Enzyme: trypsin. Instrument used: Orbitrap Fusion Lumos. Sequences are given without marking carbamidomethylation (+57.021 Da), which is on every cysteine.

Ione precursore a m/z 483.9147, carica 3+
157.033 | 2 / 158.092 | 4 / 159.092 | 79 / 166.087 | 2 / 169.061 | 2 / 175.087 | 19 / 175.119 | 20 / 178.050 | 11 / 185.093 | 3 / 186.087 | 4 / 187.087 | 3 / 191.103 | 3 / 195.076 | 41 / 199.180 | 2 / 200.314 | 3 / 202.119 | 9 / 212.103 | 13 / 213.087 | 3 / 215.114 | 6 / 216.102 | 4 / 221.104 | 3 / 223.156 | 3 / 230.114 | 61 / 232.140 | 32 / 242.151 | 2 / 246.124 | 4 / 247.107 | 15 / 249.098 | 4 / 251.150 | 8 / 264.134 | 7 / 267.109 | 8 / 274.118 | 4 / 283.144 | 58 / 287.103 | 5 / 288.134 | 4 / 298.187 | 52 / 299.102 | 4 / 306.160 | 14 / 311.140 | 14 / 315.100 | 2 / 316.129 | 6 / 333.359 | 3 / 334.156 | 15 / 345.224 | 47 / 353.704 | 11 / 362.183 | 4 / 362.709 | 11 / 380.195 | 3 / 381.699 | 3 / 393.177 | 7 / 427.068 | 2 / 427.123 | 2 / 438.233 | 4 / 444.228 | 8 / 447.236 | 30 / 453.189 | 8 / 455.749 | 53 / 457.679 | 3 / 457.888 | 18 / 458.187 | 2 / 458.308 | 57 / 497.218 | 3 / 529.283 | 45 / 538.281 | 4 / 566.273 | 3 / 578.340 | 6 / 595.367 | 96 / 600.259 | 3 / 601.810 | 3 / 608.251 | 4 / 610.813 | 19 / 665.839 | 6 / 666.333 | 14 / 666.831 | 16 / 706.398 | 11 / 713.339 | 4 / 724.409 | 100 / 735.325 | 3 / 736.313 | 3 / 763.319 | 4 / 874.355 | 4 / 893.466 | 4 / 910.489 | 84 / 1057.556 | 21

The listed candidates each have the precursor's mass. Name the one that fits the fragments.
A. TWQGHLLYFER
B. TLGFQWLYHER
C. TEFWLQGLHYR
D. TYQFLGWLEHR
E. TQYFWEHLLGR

Option E. Matches among the b and y ions: 3 for A, 1 for B, 1 for C, 6 for D and 15 for E.

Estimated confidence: 99%
Peak identities:
158.092: y1-NH3
159.092: imm W
175.119: y1
202.119: a2
212.103: b2-H2O
213.087: b2-NH3
215.114: y2-NH3
223.156: int HL-CO
230.114: b2
232.140: y2
249.098: int EH-H2O
251.150: int HL
267.109: int EH
283.144: int YF-CO
288.134: int WE-CO
298.187: y5^2
306.160: int FW-CO
311.140: int YF
316.129: int WE
334.156: int FW
345.224: y3
353.704: y6-H2O^2
362.183: int EHL-H2O
362.709: y6^2
380.195: int EHL
393.177: b3
447.236: y7-NH3^2
453.189: int WEH
455.749: y7^2
458.308: y4
497.218: int YFW
529.283: y8^2
566.273: int WEHL
578.340: y5-NH3
595.367: y5
600.259: int FWEH
601.810: y9-H2O^2
610.813: y9^2
665.839: y10-H2O^2
666.333: y10-NH3^2
666.831: y10-NH3^2 13C
706.398: y6-H2O
724.409: y6
893.466: y7-NH3
910.489: y7
1057.556: y8